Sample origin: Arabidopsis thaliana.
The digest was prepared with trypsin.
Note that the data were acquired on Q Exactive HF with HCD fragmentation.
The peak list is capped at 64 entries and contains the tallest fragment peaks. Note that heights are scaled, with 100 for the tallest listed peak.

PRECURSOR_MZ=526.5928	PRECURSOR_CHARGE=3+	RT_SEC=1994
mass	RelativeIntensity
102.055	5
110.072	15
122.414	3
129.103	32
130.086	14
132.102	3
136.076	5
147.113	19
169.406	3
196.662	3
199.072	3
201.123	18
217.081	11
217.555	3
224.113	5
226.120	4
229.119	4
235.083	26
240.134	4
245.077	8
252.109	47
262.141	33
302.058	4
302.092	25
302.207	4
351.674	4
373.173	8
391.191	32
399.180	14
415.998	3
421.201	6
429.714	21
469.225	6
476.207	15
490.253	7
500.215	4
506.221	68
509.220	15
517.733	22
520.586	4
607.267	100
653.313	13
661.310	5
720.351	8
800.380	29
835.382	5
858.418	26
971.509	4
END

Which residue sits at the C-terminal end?
Arginine, R.

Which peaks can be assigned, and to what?
391.191 (y3), 506.221 (y4), 607.267 (y5), 720.351 (y6), 835.382 (y7), 129.103 (b2++), 858.418 (b7), 429.714 (b7++), 971.509 (b8), 351.674 (y6-H2O++), 421.201 (b7-NH3++), 520.586 (precursor-H2O+++), 199.072 (internal-TD-H2O), 201.123 (internal-ID-CO), 217.081 (internal-TD), 229.119 (internal-ID), 245.077 (internal-DE), 102.055 (imm(E))

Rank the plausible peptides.
KKEIDEDLTDESR 99%

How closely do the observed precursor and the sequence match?
The m/z calculates to 526.5933, so the error is -0.9 ppm.

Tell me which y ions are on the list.
y3, y4, y5, y6 and y7.

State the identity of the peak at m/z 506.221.
The ion y4 accounts for m/z 506.221: the last 4 residues (DESR), charge 1+.